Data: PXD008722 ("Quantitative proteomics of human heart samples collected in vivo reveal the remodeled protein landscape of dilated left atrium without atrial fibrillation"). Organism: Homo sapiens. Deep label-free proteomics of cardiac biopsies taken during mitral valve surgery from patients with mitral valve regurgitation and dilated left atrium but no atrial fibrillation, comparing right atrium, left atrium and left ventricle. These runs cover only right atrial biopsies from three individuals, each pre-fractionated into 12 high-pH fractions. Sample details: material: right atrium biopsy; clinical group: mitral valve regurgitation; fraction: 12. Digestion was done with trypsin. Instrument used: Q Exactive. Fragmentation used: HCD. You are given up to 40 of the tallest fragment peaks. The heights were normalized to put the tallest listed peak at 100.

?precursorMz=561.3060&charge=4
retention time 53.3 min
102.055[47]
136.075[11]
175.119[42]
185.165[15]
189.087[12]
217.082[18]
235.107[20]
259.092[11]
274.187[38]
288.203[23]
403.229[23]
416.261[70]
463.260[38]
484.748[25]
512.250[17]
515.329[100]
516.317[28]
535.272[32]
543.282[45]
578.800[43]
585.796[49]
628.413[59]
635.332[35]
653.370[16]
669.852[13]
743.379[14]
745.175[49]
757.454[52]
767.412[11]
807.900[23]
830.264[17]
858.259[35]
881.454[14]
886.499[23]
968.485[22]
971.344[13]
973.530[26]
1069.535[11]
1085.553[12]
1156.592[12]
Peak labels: 175.119 = y1 +R | 288.203 = y2 +L | 416.261 = y3 +Q | 515.329 = y4 +V | 628.413 = y5 +L | 757.454 = y6 +E | 886.499 = y7 +E | 973.530 = y8 +S | 1085.553 = b9 | 543.282 = b9++ | 1156.592 = b10 +A | 578.800 = b10++ | 743.379 = b13++ +LSE | 807.900 = b14++ +E | 669.852 = b12-H2O++ | 189.087 = internal-ES-CO | 217.082 = internal-ES | 259.092 = internal-EE | 102.055 = imm. E
Possible peptides:
1. KRQLEESVDALSEELVQLR (prob. 0.99)
PTMs: none | Molecular formula: C95H164N28O34 | Mass error: -0.7 ppm | Intensity explained: 55% | Cleavages seen: 10 of 18 | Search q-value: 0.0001 | Protein match: Kinesin-1 heavy chain (KIF5B, P33176) | Location: 657-675 | Species: Homo sapiens | Measured neutral mass: 2241.195 Da | Stretches of unproven order: K1-D9